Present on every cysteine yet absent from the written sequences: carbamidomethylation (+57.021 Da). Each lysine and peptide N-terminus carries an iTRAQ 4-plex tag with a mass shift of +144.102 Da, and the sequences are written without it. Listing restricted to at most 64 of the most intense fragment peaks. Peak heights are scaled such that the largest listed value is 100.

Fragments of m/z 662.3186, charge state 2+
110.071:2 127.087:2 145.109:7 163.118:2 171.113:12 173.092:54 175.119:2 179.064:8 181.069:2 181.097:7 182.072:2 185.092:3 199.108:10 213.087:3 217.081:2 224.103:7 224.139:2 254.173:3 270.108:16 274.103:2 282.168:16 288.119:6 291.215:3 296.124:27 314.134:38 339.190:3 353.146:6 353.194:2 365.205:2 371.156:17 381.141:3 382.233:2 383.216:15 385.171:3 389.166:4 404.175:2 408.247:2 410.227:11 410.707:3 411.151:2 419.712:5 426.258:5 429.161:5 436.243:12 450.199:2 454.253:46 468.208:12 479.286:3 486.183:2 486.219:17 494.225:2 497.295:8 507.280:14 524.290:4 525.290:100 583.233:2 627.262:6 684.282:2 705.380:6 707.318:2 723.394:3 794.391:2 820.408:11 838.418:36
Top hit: HTAAPTDPTDGP [secure, 99%]
Chemical formula: C53[13C]3H86N15[15N]O21
Theoretical neutral mass: 1322.6224 Da
Precursor error: +0.2 ppm
Intensity explained: 88%
Bonds covered: 9 of 11
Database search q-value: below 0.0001
Protein match: Proteolipid protein 2 (Plp2, Q9R1Q7)
Organism: Mus musculus
Neutral mass: 1322.623 Da
Order taken from the database: P5-T6, G11-P12
Fragment annotation: 525.290: b4, 173.092: y2, 454.253: b3, 314.134: internal PTD, 838.418: b7, 296.124: internal PTD-H2O, 486.219: y5, 371.156: y4-H2O, 270.108: y3-H2O, 282.168: b1, 383.216: b2, 507.280: b4-H2O, 171.113: internal PT-CO, 436.243: b3-H2O, 468.208: y5-H2O, 820.408: b7-H2O, 199.108: internal PT, 497.295: a4, 145.109: tag ion, 181.097: internal PT-H2O, 288.119: y3, 627.262: internal PTDPTD, 705.380: b6-H2O, 419.712: b7²⁺, 426.258: a3, 429.161: internal DPTD, 389.166: y4, 185.092: internal DP-CO, 385.171: internal APTD, 723.394: b6, 213.087: internal DP, 254.173: a1, 410.707: b7-H2O²⁺, 274.103: internal TDG, 684.282: y7-H2O, 217.081: internal TD, 110.071: immonium H, 583.233: y6-H2O, 365.205: b2-H2O, 353.194: b6-H2O²⁺

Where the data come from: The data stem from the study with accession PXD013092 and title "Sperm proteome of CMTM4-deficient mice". Sample origin: Mus musculus. Recorded for this sample: material: sperm; itraq mix: Cmtm4 knockout and wild type. Digestion was done with trypsin. MS/MS acquired on Q Exactive.